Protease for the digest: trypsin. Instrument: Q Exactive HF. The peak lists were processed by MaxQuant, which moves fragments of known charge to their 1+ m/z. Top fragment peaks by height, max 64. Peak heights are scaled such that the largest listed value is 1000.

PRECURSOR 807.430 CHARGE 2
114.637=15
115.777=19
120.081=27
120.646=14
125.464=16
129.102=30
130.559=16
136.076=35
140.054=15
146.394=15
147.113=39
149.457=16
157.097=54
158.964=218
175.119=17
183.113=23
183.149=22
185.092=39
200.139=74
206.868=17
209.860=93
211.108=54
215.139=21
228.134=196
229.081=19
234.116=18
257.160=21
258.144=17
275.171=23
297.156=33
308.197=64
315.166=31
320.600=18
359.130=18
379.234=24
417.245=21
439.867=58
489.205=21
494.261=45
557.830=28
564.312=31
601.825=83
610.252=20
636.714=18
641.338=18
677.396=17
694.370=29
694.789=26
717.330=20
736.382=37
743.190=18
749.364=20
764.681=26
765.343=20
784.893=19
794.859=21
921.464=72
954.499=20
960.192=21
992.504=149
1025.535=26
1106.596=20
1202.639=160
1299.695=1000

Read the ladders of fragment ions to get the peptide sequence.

With m/z 807.430 and charge 2+, the precursor has a neutral mass of 1612.845 Da.

The y ions, taken from the C-terminus, build up from water plus a proton (19.018):
y1 147.113: +128.095 = K
y2 275.171: +128.058 = Q
y4 417.245: +142.074 = perhaps A + A
y5 564.312: +147.067 = F
y6 677.396: +113.084 = L/I
y8 921.464: +244.068 = tentatively D + E, order unknown
y9 992.504: +71.040 = A
y11 1202.639: +210.135 = tentatively L/I + P, order unknown
y12 1299.695: +97.056 = P
Subtracting the last y ion from MH+: 314.16 = tentatively K + W, or Q + W, order unknown

b series, reading in from the N-terminus, initial value a proton (1.007):
b2 228.134: +227.127 = tentatively A + R, or L/I + N, or Q + V, order unknown
b3 315.166: +87.032 = S

From these steps alone: [227.127 Da]SP[210.135 Da]A[244.068 Da]LF[142.074 Da]QK. Read L as L or I.

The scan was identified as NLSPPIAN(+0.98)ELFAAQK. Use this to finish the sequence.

The gap of 227.127 is NL, calculated 227.127.
The gap of 210.135 is PI, calculated 210.137.
The gap of 244.068 is N(+0.98)E, calculated 244.070.
The gap of 142.074 is AA, calculated 142.074.
Peptide mass: 1612.846 Da (calculated).

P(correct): 95%
Fragment ions: 147.11 y1; 275.17 y2; 417.25 y4; 564.31 y5; 677.40 y6; 921.46 y8; 992.50 y9; 1202.64 y11; 601.83 y11++; 1299.70 y12; 228.13 b2; 315.17 b3; 129.10 y1-H2O; 257.16 y2-H2O; 258.14 y2-NH3; 641.34 y12-H2O++; 211.11 b2-NH3; 297.16 b3-H2O; 200.14 a2; 157.10 internal SP-CO; 185.09 internal SP; 308.20 internal PPI; 379.23 internal PPIA; 494.26 internal PPIAN(+0.98); 120.08 F immonium